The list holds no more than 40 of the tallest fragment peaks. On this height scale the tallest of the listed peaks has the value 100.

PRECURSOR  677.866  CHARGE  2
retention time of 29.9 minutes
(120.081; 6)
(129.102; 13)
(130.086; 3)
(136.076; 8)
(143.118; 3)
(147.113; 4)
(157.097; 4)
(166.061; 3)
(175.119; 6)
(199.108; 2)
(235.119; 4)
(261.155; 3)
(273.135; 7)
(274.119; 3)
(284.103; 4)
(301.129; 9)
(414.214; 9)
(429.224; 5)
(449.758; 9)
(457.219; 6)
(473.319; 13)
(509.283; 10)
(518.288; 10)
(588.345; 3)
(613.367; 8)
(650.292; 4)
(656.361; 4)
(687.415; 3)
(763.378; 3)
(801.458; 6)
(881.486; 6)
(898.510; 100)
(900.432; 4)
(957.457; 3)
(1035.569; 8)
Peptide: [Carbamyl]-IYHPNVDKLGR 99%
Modifications: carbamylation on the N-terminus
Calculated mass: 1353.7153 Da
Share of listed intensity explained: 78%
Bond coverage: 8 of 10
Protein match: Ubiquitin-conjugating enzyme E2 N (UBE2N, P61088)
Protein positions: 75-85
Protein's organism: Homo sapiens
Neutral mass: 1353.717 Da
Order not shown by the fragments: K8-G10
Peak labels: 898.510 is y8, 129.102 is a1, 473.319 is y4, 518.288 is y9 2+, 509.283 is y9-H2O 2+, 449.758 is y8 2+, 301.129 is YH internal, 136.076 is Imm-Y, 1035.569 is y9, 273.135 is YH-CO internal, 801.458 is y7, 881.486 is y8-NH3, 175.119 is y1, 457.219 is b3, 429.224 is a3, 235.119 is HP internal, 157.097 is b1, 687.415 is y6, 588.345 is y5

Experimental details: Source organism: Homo sapiens. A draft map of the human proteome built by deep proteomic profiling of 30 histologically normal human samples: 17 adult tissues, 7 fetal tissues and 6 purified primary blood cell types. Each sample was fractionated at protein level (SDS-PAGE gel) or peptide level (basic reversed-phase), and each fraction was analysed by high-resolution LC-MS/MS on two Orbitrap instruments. Sample conditions: clinical group: histologically normal; time: adult; material: natural killer cells; extract: basic reversed-phase peptide fractionation; method: basic reversed-phase fractionation, LTQ Orbitrap Elite; fraction: 11. Digestion enzyme: trypsin. Peptide fragmentation: HCD.